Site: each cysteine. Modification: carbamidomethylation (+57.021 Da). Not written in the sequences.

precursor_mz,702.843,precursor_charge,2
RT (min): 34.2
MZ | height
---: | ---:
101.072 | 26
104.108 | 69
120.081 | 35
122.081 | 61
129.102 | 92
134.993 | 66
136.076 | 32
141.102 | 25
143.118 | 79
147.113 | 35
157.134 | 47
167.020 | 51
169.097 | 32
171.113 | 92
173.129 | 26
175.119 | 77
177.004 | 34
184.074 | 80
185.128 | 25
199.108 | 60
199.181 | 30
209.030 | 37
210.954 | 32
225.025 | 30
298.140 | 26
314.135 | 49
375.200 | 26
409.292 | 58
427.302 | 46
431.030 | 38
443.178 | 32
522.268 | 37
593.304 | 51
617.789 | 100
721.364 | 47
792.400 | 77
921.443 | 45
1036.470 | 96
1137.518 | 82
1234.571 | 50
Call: AVPTDEAQAFAER, confident, 99%
Modified residues: none
Elemental formula: C60H93N17O22
Share of listed intensity explained: 52%
Interpreted peaks:
m/z 101.072: imm(Q)
m/z 120.081: imm(F)
m/z 143.118: a2
m/z 171.113: b2
m/z 175.119: y1
m/z 199.108: internal PT
m/z 314.135: internal PTD
m/z 375.200: y3
m/z 443.178: internal PTDE
m/z 522.268: y4
m/z 593.304: y5
m/z 617.789: y11++
m/z 721.364: y6
m/z 792.400: y7
m/z 921.443: y8
m/z 1036.470: y9
m/z 1137.518: y10
m/z 1234.571: y11

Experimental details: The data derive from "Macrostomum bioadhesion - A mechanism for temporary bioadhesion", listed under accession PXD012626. Origin (species): Macrostomum lignano. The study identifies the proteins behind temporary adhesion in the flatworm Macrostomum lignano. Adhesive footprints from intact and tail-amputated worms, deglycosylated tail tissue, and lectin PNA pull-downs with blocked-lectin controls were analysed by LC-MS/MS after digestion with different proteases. Sample conditions: strain: DV1. Digest: trypsin. The instrument was Q Exactive, and the fragmentation method was HCD.